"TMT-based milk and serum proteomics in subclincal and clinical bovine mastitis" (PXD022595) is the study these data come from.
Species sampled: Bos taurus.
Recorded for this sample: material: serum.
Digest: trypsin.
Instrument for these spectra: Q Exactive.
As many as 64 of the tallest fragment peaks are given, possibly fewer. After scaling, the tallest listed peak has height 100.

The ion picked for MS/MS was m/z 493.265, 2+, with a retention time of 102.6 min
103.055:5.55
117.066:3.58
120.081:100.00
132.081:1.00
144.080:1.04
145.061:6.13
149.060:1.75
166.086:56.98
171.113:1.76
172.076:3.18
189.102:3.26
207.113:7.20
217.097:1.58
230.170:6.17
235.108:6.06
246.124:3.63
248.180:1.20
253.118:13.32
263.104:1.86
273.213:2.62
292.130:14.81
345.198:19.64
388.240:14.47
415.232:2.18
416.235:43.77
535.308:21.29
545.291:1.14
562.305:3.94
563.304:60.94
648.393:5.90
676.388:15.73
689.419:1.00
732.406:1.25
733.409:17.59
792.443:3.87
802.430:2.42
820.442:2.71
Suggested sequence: [TMT6plex]-DAFLGSF, probability 0.99
Formula: C44[13C]4H69N8[15N]O13
Bond coverage: 6 of 6
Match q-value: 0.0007
Protein: Albumin (ALB, P02769)
Location: 347-353
Taxon: Bos taurus
Precursor neutral mass: 984.515 Da
Cleavage: one end was not made by the enzyme
Labelled peaks: internal-GS-28 = 117.066, Imm-F = 120.081, internal-GS = 145.061, y1 = 166.086, internal-LG = 171.113, whole tag = 230.170, y2-18 = 235.108, y2 = 253.118, y3-18 = 292.130, b1 = 345.198, a2 = 388.240, b2 = 416.235, a3 = 535.308, b3-18 = 545.291, b3 = 563.304, a4 = 648.393, b4 = 676.388, b5 = 733.409, a6 = 792.443, b6-18 = 802.430, b6 = 820.442